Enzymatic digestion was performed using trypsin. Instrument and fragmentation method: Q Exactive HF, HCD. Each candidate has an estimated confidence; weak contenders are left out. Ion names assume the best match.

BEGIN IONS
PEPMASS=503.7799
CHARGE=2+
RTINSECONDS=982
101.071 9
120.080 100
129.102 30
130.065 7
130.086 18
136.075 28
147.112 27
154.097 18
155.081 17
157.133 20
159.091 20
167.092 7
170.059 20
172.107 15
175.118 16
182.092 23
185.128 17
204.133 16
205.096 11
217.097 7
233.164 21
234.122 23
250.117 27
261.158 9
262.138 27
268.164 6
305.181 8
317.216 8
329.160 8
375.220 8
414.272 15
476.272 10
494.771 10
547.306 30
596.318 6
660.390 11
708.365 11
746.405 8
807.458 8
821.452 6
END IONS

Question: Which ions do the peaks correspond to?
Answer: 101.07 (a1); 120.08 (immonium F); 129.10 (y1-H2O); 130.09 (y1-NH3); 147.11 (y1); 157.13 (internal-IA-CO); 172.11 (a2); 182.09 (b2-H2O); 185.13 (internal-IA); 233.16 (internal-FI-CO); 261.16 (internal-FI); 262.14 (y2); 329.16 (b3-H2O); 375.22 (y3); 476.27 (y4); 494.77 (precursor-H2O^2); 547.31 (y5); 660.39 (y6); 807.46 (y7)

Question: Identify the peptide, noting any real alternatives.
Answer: {"QAFIATLDK": "99%"}